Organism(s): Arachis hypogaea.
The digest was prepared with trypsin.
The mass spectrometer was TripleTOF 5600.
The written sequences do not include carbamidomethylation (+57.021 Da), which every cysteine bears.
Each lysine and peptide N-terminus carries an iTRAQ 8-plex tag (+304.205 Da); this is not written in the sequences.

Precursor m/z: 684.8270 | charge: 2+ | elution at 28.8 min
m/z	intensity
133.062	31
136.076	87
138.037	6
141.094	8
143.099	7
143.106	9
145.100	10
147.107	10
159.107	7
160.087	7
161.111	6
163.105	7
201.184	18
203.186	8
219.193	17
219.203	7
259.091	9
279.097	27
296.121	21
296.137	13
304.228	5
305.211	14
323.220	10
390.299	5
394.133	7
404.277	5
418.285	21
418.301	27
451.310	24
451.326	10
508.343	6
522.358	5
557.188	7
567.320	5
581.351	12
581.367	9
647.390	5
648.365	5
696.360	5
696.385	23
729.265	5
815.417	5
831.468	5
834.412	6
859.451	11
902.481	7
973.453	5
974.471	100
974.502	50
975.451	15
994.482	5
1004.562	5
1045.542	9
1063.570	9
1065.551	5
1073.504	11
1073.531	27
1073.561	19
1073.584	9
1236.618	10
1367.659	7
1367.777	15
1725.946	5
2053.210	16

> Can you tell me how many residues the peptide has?
Its length is 8 residues.

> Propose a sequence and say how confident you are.
IYDYDVYN, very strong, 99%

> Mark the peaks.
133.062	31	y1
136.076	87	Y immonium
138.037	6	unassigned
141.094	8	unassigned
143.099	7	unassigned
143.106	9	unassigned
145.100	10	unassigned
147.107	10	unassigned
159.107	7	unassigned
160.087	7	unassigned
161.111	6	unassigned
163.105	7	unassigned
201.184	18	unassigned
203.186	8	unassigned
219.193	17	unassigned
219.203	7	unassigned
259.091	9	unassigned
279.097	27	y2-NH3
296.121	21	y2
296.137	13	unassigned
304.228	5	unassigned
305.211	14	intact tag
323.220	10	unassigned
390.299	5	a1
394.133	7	unassigned
404.277	5	unassigned
418.285	21	unassigned
418.301	27	b1
451.310	24	unassigned
451.326	10	unassigned
508.343	6	unassigned
522.358	5	unassigned
557.188	7	internal YDYD
567.320	5	unassigned
581.351	12	unassigned
581.367	9	b2
647.390	5	unassigned
648.365	5	unassigned
696.360	5	unassigned
696.385	23	b3
729.265	5	unassigned
815.417	5	unassigned
831.468	5	unassigned
834.412	6	unassigned
859.451	11	b4
902.481	7	unassigned
973.453	5	unassigned
974.471	100	b5
974.502	50	unassigned
975.451	15	unassigned
994.482	5	unassigned
1004.562	5	unassigned
1045.542	9	unassigned
1063.570	9	unassigned
1065.551	5	unassigned
1073.504	11	unassigned
1073.531	27	b6
1073.561	19	unassigned
1073.584	9	unassigned
1236.618	10	b7
1367.659	7	unassigned
1367.777	15	unassigned
1725.946	5	unassigned
2053.210	16	unassigned

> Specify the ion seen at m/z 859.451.
The peak at m/z 859.451 comes from b4, that is, the first 4 residues (IYDY), charge 1+.

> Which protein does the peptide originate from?
Lipoxygenase (Ahy_A08g038996, A0A445BVA9), residues 359 to 366; number of other genes with the same peptide: 25.

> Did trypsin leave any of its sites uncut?
None.

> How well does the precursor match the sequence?
m/z (calc) = 684.8349; error = -11.5 ppm.